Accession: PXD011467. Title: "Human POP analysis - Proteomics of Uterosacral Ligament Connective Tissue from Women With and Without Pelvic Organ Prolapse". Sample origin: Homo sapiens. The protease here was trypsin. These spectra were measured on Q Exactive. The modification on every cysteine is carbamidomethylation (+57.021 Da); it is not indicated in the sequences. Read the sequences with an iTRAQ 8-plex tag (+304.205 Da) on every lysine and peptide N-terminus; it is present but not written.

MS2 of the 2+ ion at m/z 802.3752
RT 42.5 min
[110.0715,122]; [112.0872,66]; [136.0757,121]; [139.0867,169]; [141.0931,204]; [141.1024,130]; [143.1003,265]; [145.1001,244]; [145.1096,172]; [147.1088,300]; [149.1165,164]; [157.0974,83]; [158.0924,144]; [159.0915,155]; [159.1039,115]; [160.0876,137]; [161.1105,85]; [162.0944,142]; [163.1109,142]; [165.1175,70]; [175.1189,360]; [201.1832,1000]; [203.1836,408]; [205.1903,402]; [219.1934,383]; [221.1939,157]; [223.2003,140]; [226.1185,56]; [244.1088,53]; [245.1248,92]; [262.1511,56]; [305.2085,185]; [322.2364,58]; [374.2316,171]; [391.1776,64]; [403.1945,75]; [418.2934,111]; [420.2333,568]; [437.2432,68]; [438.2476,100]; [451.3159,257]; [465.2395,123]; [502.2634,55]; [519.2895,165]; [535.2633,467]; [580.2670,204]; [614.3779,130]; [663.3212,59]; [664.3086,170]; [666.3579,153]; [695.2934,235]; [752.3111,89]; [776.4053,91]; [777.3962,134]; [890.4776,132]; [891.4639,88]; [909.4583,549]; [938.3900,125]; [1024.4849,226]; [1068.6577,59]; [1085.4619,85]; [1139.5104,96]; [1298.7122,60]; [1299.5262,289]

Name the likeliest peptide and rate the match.
1) CDDGWFVGTSR - 0.99

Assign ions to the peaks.
175.12 y1, 262.15 y2, 519.29 y5, 666.36 y6, 909.46 y8, 1024.48 y9, 1139.51 y10, 465.24 b1, 580.27 b2, 695.29 b3, 752.31 b4, 938.39 b5, 1085.46 b6, 158.09 y1-NH3, 245.12 y2-NH3, 403.19 y4-NH3, 502.26 y5-NH3, 437.24 a1, 391.18 int. GWF, 112.09 imm R-NH3, 159.09 imm W